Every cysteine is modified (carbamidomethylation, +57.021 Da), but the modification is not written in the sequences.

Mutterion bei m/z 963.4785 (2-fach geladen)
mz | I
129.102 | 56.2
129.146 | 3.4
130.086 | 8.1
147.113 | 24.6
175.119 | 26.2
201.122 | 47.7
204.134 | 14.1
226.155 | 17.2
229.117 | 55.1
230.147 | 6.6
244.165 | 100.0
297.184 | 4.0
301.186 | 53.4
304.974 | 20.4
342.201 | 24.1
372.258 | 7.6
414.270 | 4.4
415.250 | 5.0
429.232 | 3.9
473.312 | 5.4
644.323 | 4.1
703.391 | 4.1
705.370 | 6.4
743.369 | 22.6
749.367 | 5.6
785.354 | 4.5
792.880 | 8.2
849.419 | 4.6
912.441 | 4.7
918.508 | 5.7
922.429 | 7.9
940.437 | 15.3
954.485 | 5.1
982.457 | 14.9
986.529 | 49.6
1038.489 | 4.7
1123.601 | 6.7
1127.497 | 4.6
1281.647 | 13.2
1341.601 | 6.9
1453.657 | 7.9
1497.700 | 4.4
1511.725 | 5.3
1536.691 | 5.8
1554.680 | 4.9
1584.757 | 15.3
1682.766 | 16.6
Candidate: DLLSSEGTHPWTETKPK 99%
Mods: none
Molecular formula: C85H132N22O29
Mass error: -5.5 ppm
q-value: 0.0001
Species: Mus musculus
Order taken from the database: D1-L2, S5-E6, G7-T8, P10-W11, T12-E13
Peak labels:
| m/z | ion |
|---|---|
| 129.102 | y1-H2O+ |
| 130.086 | y1-NH3+ |
| 147.113 | y1+ |
| 201.122 | a2+ |
| 226.155 | y2-H2O+ |
| 229.117 | b2+ |
| 230.147 | int. TK |
| 244.165 | y2+ |
| 342.201 | b3+ |
| 372.258 | y3+ |
| 429.232 | b4+ |
| 473.312 | y4+ |
| 703.391 | y6+ |
| 743.369 | int. PWTETK |
| 749.367 | y13++ |
| 785.354 | b8-H2O+ |
| 792.880 | y14++ |
| 849.419 | y15++ |
| 912.441 | a9+ |
| 922.429 | b9-H2O+ |
| 940.437 | b9+ |
| 954.485 | parent-H2O++ |
| 986.529 | y8+ |
| 1123.601 | y9+ |
| 1281.647 | y11+ |
| 1453.657 | b13+ |
| 1497.700 | y13+ |
| 1536.691 | b14-H2O+ |
| 1554.680 | b14+ |
| 1584.757 | y14+ |
| 1682.766 | b15+ |

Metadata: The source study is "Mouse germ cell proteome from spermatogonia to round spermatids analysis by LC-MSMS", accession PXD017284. The sample originates from Mus musculus. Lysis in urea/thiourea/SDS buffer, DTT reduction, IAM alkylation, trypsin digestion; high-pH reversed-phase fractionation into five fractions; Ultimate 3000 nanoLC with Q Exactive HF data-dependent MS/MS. Recorded for this sample: material: male germ cells; fraction: fraction 2. Protease used: trypsin. Precursors were fragmented using HCD; instrument: Q Exactive HF.